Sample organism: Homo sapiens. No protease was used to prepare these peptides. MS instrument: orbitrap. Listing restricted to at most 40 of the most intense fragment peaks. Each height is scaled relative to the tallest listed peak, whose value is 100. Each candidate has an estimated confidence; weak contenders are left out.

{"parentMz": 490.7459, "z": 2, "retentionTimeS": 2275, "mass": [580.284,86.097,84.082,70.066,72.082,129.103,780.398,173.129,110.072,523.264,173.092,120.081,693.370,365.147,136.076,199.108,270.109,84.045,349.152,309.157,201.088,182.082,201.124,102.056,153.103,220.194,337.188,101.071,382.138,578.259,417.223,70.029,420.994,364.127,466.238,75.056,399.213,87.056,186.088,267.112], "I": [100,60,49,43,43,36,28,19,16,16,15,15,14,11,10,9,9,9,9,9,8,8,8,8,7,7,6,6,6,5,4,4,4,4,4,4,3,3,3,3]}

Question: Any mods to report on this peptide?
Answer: The answer is no.

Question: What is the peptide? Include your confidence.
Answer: EASLGGQRY 99%

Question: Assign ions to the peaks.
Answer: 580.284 [y5], 86.097 [immonium L/I], 780.398 [y7], 173.129 [internal-SL-CO], 523.264 [y4], 173.092 [a2], 693.370 [y6], 136.076 [immonium Y], 270.109 [b3-H2O], 84.045 [immonium E-H2O], 201.088 [b2], 182.082 [y1], 201.124 [internal-SL], 102.056 [a1], 101.071 [immonium Q], 417.223 [y8-H2O²⁺], 466.238 [y3], 399.213 [internal-GGQR], 186.088 [internal-GQ]

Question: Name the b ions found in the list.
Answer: b2.

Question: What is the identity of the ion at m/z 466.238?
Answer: m/z 466.238, ion y3, the last 3 residues (QRY), charge 1+.

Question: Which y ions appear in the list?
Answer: y1, y3, y4, y5, y6 and y7.